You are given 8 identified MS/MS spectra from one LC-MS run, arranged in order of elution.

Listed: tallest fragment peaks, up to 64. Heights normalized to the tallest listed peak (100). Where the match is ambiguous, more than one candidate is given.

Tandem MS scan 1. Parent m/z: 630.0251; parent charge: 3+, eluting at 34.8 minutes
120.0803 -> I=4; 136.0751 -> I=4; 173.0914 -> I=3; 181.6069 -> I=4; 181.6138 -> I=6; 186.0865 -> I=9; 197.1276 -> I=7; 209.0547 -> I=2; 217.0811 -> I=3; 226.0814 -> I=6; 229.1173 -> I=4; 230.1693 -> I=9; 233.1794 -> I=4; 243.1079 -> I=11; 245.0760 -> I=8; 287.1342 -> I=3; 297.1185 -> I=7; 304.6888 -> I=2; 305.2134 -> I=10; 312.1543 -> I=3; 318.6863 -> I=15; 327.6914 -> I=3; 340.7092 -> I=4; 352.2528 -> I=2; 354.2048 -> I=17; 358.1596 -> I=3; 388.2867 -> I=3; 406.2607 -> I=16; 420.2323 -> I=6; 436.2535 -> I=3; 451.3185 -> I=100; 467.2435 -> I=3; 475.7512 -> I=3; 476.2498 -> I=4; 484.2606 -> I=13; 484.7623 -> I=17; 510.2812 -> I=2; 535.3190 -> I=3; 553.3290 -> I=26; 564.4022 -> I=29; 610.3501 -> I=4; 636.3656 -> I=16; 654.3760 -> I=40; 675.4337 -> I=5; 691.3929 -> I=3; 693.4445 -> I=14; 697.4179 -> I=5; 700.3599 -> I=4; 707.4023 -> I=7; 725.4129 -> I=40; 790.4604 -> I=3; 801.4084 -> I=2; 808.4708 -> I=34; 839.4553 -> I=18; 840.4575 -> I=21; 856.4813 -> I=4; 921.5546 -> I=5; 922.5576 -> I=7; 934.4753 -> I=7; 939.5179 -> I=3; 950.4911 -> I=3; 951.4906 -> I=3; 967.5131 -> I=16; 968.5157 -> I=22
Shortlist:
1. [TMTpro]-TFTANQIDEIK[TMTpro] - confident, 99%
Matched intensity: 67%
Order not shown by the fragments: none
Interpreted peaks:
* 451.3185 = y1
* 564.4022 = y2
* 693.4445 = y3
* 808.4708 = y4
* 921.5546 = y5
* 406.2607 = b1
* 553.3290 = b2
* 654.3760 = b3
* 725.4129 = b4
* 839.4553 = b5
* 967.5131 = b6
* 675.4337 = y3-H2O
* 790.4604 = y4-H2O
* 535.3190 = b2-H2O
* 636.3656 = b3-H2O
* 707.4023 = b4-H2O
* 950.4911 = b6-NH3
* 697.4179 = a4
* 939.5179 = a6
* 173.0914 = int. TA
* 186.0865 = int. AN
* 217.0811 = int. DE-CO
* 229.1173 = int. ID
* 243.1079 = int. NQ
* 245.0760 = int. DE
* 287.1342 = int. TAN
* 358.1596 = int. IDE
* 120.0803 = imm F
* 305.2134 = cleaved tag
* 951.4906 = b6-NH3 isotope

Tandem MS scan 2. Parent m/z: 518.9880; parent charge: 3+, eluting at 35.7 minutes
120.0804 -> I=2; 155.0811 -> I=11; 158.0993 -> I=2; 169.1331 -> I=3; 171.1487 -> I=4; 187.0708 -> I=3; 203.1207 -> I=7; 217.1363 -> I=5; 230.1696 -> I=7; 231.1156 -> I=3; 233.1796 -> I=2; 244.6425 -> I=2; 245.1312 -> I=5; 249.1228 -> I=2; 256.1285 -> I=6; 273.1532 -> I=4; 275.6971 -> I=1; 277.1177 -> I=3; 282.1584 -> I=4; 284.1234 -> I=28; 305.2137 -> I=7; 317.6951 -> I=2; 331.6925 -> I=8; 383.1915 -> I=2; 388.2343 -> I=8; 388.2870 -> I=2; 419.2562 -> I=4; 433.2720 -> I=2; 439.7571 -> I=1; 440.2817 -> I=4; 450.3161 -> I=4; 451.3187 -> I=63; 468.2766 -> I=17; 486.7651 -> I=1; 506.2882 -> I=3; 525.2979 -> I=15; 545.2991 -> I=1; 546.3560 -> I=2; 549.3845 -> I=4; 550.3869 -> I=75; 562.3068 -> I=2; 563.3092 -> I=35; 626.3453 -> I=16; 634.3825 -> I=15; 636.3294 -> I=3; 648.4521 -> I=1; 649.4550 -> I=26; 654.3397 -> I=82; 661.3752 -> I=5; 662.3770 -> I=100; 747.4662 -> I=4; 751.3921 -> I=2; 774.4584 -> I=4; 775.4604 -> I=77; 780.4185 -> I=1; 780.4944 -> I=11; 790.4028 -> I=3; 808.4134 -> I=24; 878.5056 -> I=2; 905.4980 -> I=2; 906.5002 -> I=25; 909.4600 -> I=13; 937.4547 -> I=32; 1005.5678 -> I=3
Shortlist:
1. [TMTpro]-NSGVLMVVK[TMTpro] - confident, 99%
Matched intensity: 58%
Order not shown by the fragments: none
Interpreted peaks:
* 451.3187 = y1
* 550.3869 = y2
* 275.6971 = y2 2+
* 649.4550 = y3
* 780.4944 = y4
* 419.2562 = b1
* 506.2882 = b2
* 563.3092 = b3
* 662.3770 = b4
* 775.4604 = b5
* 906.5002 = b6
* 1005.5678 = b7
* 545.2991 = b3-H2O
* 634.3825 = a4
* 747.4662 = a5
* 878.5056 = a6
* 203.1207 = int. MV-CO
* 217.1363 = int. LM-CO
* 231.1156 = int. MV
* 245.1312 = int. LM
* 305.2137 = cleaved tag

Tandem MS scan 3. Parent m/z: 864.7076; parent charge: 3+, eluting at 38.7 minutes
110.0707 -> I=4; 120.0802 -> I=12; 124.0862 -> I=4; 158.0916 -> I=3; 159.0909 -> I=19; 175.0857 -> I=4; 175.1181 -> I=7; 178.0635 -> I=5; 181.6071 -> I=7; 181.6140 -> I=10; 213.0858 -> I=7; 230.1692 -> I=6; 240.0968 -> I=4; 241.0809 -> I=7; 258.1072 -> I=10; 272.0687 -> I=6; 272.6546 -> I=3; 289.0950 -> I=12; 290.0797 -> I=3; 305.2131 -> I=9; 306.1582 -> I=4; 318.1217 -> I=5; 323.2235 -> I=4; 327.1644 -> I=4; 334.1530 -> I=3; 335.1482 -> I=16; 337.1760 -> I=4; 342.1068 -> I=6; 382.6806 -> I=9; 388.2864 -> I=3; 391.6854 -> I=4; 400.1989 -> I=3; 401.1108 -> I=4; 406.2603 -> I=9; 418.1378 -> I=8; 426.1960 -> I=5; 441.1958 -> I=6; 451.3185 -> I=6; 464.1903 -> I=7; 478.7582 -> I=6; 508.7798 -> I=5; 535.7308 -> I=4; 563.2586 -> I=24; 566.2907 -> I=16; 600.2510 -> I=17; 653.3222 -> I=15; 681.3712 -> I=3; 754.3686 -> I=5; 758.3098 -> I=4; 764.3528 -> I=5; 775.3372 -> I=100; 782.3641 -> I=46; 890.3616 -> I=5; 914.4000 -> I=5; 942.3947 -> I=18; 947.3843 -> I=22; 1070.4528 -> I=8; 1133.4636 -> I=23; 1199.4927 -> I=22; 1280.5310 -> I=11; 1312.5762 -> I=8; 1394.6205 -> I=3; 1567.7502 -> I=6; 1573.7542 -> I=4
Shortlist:
1. [TMTpro]-TC[Carbamidomethyl]SEC[Carbamidomethyl]QELFWGDPDVEC[Carbamidomethyl]R - confident, 99%
Matched intensity: 77%
Order not shown by the fragments: P13-D14
Interpreted peaks:
* 175.1181 = y1
* 335.1482 = y2
* 464.1903 = y3
* 563.2586 = y4
* 775.3372 = y6
* 890.3616 = y7
* 947.3843 = y8
* 1133.4636 = y9
* 1280.5310 = y10
* 406.2603 = b1
* 566.2907 = b2
* 653.3222 = b3
* 782.3641 = b4
* 942.3947 = b5
* 1070.4528 = b6
* 1199.4927 = b7
* 1312.5762 = b8
* 158.0916 = y1-NH3
* 318.1217 = y2-NH3
* 758.3098 = y6-NH3
* 764.3528 = b4-H2O
* 754.3686 = a4
* 914.4000 = a5
* 213.0858 = int. DP
* 240.0968 = int. QE-H2O
* 258.1072 = int. QE
* 272.0687 = int. EC[Carbamidomethyl]-H2O
* 289.0950 = int. C[Carbamidomethyl]Q
* 290.0797 = int. EC[Carbamidomethyl]
* 306.1582 = int. FW-CO
* 334.1530 = int. FW
* 418.1378 = int. EC[Carbamidomethyl]Q
* 441.1958 = int. PDVE
* 120.0802 = imm F
* 159.0909 = imm W
* 305.2131 = cleaved tag

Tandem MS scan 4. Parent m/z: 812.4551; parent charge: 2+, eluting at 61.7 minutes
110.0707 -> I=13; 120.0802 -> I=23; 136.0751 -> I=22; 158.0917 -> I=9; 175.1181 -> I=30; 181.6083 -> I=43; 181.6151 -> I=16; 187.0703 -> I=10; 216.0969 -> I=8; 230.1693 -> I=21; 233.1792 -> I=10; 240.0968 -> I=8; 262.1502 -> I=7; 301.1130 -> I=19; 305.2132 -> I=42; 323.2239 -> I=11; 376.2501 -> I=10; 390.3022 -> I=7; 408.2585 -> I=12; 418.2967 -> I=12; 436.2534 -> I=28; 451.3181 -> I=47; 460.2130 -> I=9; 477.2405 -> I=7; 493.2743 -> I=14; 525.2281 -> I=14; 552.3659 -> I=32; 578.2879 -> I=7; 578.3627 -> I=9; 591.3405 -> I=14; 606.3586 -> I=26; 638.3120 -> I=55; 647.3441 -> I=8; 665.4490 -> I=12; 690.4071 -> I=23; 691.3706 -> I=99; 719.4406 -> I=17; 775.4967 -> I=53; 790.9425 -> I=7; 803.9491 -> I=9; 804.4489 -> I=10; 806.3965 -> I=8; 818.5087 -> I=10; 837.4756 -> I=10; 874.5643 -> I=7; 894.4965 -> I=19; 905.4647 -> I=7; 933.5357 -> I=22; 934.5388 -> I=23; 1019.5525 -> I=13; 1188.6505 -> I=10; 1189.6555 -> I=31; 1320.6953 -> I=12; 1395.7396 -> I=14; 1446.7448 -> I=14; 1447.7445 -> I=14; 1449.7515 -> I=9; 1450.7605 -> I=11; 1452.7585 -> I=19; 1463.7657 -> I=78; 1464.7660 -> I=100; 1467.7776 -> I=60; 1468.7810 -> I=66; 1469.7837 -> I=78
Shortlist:
1. [TMTpro]-MGLLVDLTNTSR - confident, 99%
Matched intensity: 27%
Order not shown by the fragments: N9-T10
Interpreted peaks:
* 175.1181 = y1
* 262.1502 = y2
* 477.2405 = y4
* 578.2879 = y5
* 691.3706 = y6
* 806.3965 = y7
* 905.4647 = y8
* 1188.6505 = y11
* 436.2534 = b1
* 493.2743 = b2
* 606.3586 = b3
* 719.4406 = b4
* 818.5087 = b5
* 933.5357 = b6
* 158.0917 = y1-NH3
* 460.2130 = y4-NH3
* 408.2585 = a1
* 578.3627 = a3
* 305.2132 = cleaved tag
* 934.5388 = b6 isotope

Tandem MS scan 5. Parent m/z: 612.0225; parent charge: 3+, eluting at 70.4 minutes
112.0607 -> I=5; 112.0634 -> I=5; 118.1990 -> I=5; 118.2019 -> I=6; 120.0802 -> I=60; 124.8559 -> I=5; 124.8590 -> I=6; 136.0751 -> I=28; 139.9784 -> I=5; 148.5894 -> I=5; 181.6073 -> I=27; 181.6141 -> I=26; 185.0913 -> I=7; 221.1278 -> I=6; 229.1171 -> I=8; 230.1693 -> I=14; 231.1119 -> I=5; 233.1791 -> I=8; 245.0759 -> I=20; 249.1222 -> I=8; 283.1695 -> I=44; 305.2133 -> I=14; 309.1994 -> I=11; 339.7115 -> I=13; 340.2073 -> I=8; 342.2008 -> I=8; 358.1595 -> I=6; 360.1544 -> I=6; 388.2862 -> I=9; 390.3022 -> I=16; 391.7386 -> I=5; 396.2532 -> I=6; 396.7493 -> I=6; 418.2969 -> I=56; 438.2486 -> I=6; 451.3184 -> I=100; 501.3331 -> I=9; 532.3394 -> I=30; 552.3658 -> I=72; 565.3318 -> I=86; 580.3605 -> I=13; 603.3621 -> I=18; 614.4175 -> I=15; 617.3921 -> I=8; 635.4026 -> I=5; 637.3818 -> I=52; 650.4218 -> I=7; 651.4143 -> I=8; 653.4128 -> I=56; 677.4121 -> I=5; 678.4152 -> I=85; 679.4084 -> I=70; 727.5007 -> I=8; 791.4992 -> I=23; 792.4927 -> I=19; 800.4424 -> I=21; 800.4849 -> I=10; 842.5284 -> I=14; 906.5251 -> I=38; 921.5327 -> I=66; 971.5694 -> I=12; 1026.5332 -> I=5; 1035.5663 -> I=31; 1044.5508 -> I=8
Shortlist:
1. [TMTpro]-LNFLEIYGEK[TMTpro] - confident, 99%
Matched intensity: 40%
Order not shown by the fragments: none
Interpreted peaks:
* 451.3184 = y1
* 580.3605 = y2
* 637.3818 = y3
* 800.4424 = y4
* 418.2969 = b1
* 532.3394 = b2
* 679.4084 = b3
* 792.4927 = b4
* 921.5327 = b5
* 390.3022 = a1
* 651.4143 = a3
* 120.0802 = imm F
* 136.0751 = imm Y
* 305.2133 = cleaved tag
Likely co-fragmented peptide: [TMTpro]-IM[Oxidation]LLDEFTTK[TMTpro]/3 at m/z 612.35, with y2 552.3658, b2 565.3318, y3 653.4128, b3 678.4152, b4 791.4992, y4 800.4849, b5 906.5251, b6 1035.5663, y6 1044.5508

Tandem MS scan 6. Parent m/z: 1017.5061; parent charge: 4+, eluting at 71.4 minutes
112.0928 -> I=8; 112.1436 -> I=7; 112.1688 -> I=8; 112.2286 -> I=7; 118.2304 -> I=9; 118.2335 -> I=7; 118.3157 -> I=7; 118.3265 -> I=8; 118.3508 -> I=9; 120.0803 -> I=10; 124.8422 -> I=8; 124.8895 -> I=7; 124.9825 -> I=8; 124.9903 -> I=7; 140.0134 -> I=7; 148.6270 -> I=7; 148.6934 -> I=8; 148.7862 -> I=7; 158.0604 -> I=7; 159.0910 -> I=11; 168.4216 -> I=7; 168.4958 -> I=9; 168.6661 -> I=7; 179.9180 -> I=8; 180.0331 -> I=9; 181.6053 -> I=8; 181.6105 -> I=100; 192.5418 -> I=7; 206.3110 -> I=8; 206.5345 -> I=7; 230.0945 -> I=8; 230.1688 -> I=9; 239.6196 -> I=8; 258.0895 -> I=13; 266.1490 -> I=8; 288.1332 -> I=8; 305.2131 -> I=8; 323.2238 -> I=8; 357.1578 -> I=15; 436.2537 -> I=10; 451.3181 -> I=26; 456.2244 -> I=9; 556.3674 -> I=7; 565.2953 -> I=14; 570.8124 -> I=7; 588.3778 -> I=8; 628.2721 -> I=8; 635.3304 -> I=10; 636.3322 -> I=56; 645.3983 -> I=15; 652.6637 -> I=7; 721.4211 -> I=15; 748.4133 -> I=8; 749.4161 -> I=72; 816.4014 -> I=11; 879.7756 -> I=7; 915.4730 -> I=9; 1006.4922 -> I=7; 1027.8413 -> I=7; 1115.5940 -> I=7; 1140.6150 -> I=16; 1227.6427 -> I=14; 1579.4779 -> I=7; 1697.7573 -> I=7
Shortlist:
1. [TMTpro]-MEAIPC[Carbamidomethyl]VVGDEEVWTSDVQYQVSPFNHGHK[TMTpro] - fairly confident, 90%
Matched intensity: 41%
Order not shown by the fragments: P5-C6, V7-V22, P24-H27
Interpreted peaks:
* 451.3181 = y1
* 588.3778 = y2
* 645.3983 = y3
* 1140.6150 = y7
* 570.8124 = y7 2+
* 1227.6427 = y8
* 436.2537 = b1
* 565.2953 = b2
* 636.3322 = b3
* 749.4161 = b4
* 1006.4922 = b6
* 721.4211 = a4
* 357.1578 = int. PC[Carbamidomethyl]V
* 456.2244 = int. PC[Carbamidomethyl]VV
* 628.2721 = int. PC[Carbamidomethyl]VVGD
* 120.0803 = imm F
* 159.0910 = imm W
* 305.2131 = cleaved tag

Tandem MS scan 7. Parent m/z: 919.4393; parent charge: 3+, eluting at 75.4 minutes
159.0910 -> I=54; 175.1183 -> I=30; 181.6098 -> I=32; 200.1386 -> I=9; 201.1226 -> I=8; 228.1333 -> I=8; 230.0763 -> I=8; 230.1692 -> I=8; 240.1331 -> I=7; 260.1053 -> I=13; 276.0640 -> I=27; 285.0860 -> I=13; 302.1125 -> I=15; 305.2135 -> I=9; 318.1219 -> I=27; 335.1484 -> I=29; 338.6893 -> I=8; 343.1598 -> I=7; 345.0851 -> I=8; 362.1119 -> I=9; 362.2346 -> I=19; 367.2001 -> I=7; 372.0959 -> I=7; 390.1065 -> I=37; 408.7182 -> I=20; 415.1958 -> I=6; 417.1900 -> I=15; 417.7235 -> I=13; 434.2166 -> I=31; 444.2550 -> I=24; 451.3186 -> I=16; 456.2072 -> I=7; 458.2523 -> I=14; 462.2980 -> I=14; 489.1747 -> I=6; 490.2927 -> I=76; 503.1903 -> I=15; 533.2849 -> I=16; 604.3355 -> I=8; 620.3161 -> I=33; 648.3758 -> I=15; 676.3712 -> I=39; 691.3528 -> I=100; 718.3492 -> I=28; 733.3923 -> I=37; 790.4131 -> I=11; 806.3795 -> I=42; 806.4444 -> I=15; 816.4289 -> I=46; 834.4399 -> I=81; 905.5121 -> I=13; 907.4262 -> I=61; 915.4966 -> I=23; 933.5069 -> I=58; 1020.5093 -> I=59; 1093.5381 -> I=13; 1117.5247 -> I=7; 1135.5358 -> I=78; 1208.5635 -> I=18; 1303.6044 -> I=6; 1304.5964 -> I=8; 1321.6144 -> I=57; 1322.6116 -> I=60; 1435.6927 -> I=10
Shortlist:
1. [TMTpro]-GQWGTVC[Carbamidomethyl]DNLWDLTDASVVC[Carbamidomethyl]R - confident, 99%
Matched intensity: 85%
Order not shown by the fragments: none
Interpreted peaks:
* 175.1183 = y1
* 335.1484 = y2
* 434.2166 = y3
* 533.2849 = y4
* 620.3161 = y5
* 691.3528 = y6
* 806.3795 = y7
* 907.4262 = y8
* 1020.5093 = y9
* 1135.5358 = y10
* 1321.6144 = y11
* 362.2346 = b1
* 490.2927 = b2
* 676.3712 = b3
* 733.3923 = b4
* 834.4399 = b5
* 933.5069 = b6
* 1093.5381 = b7
* 1208.5635 = b8
* 1322.6116 = b9
* 1435.6927 = b10
* 318.1219 = y2-NH3
* 417.1900 = y3-NH3
* 1117.5247 = y10-H2O
* 1303.6044 = y11-H2O
* 816.4289 = b5-H2O
* 915.4966 = b6-H2O
* 1304.5964 = b9-H2O
* 462.2980 = a2
* 648.3758 = a3
* 806.4444 = a5
* 905.5121 = a6
* 200.1386 = int. NL-CO
* 201.1226 = int. TV
* 228.1333 = int. NL
* 230.0763 = int. DN
* 260.1053 = int. VC[Carbamidomethyl]
* 276.0640 = int. C[Carbamidomethyl]D
* 302.1125 = int. WD
* 343.1598 = int. DNL
* 390.1065 = int. C[Carbamidomethyl]DN
* 415.1958 = int. LWD
* 489.1747 = int. VC[Carbamidomethyl]DN
* 503.1903 = int. C[Carbamidomethyl]DNL
* 159.0910 = imm W
* 305.2135 = cleaved tag

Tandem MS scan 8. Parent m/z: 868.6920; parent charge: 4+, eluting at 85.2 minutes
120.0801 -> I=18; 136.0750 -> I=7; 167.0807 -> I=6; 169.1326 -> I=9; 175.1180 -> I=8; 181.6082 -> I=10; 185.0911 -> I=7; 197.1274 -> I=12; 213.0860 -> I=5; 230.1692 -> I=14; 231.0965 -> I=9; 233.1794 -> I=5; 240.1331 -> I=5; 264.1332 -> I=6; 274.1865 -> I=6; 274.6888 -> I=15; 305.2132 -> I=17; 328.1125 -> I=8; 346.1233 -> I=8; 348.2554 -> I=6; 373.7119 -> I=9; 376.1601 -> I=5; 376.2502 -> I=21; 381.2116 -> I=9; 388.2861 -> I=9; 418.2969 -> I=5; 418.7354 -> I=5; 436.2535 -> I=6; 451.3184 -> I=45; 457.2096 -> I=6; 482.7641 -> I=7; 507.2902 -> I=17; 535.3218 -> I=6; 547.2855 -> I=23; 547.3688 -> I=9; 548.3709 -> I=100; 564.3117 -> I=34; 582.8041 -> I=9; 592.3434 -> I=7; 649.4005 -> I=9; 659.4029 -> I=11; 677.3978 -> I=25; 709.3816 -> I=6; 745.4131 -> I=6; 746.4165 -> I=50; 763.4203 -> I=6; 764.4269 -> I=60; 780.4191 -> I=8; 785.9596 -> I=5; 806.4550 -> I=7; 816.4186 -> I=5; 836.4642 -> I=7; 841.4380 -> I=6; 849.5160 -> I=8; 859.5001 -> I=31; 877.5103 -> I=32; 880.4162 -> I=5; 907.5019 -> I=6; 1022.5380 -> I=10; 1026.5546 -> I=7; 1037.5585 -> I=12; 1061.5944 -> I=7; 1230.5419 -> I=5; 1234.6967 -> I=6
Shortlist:
1. [TMTpro]-AMGISIPSPVMENNFVDLTEDTEEPK[TMTpro] - fairly confident, 90%
Matched intensity: 72%
Order not shown by the fragments: P7-S8, P9-E20
Interpreted peaks:
* 451.3184 = y1
* 548.3709 = y2
* 274.6888 = y2 2+
* 806.4550 = y4
* 907.5019 = y5
* 1022.5380 = y6
* 376.2502 = b1
* 507.2902 = b2
* 564.3117 = b3
* 677.3978 = b4
* 764.4269 = b5
* 877.5103 = b6
* 1061.5944 = b8
* 659.4029 = y3-H2O
* 746.4165 = b5-H2O
* 859.5001 = b6-H2O
* 348.2554 = a1
* 649.4005 = a4
* 849.5160 = a6
* 167.0807 = int. PS-H2O
* 169.1326 = int. PV-CO
* 185.0911 = int. PS
* 197.1274 = int. PV
* 213.0860 = int. TE-H2O
* 231.0965 = int. TE
* 328.1125 = int. TED-H2O
* 346.1233 = int. TED
* 376.1601 = int. NNF
* 381.2116 = int. PSPV
* 457.2096 = int. PVME
* 120.0801 = imm F
* 305.2132 = cleaved tag

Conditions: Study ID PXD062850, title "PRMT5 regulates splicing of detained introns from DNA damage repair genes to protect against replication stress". Sample source (organism): Homo sapiens. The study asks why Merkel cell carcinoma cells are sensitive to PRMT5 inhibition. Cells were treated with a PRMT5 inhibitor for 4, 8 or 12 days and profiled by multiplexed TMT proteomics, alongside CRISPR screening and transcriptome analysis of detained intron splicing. Conditions of this sample: material: Merkel cell carcinoma cells. Proteins were digested with trypsin. Fragmentation by HCD; spectra measured on Orbitrap Eclipse.